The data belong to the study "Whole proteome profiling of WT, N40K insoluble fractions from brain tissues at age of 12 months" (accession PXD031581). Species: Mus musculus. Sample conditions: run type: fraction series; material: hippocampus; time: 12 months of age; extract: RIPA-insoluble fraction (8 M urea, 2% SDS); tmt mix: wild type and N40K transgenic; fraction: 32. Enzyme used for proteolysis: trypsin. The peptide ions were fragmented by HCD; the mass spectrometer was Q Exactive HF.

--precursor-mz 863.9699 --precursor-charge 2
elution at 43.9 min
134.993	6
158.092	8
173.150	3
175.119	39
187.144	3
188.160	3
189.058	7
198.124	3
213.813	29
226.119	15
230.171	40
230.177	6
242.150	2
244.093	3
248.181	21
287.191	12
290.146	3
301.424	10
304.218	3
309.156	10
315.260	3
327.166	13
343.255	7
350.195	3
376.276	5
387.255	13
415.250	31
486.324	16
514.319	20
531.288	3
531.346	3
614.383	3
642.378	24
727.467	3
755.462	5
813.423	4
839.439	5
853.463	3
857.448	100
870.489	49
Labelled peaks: [(175.119, "y(1) +R"), (290.146, "y(2) +D"), (531.288, "y(4) +LQ"), (857.448, "y(7) +PQT"), (287.191, "b(1) +(tmt)-G"), (415.250, "b(2) +Q"), (514.319, "b(3) +V"), (642.378, "b(4) +Q"), (755.462, "b(5) +L"), (870.489, "b(6) +D"), (158.092, "y(1)-NH3"), (839.439, "y(7)-H2O"), (853.463, "b(6)-NH3"), (387.255, "a(2)"), (486.324, "a(3)"), (614.383, "a(4)"), (727.467, "a(5)"), (198.124, "PQ-CO internal"), (226.119, "PQ internal"), (242.150, "QL internal"), (244.093, "QD internal"), (309.156, "PQT-H2O internal"), (327.166, "PQT internal"), (230.171, "whole tag")]
Ranked matches:
#1 (tmt)-GQVQLDPQTLQDR (99%)
PTMs: a TMT 6/10/11-plex tag on the N-terminus; Precursor error: +2.3 ppm; Matched intensity: 79%; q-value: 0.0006; Protein's organism: Mus musculus; Order not shown by the fragments: P7-T9, L10-Q11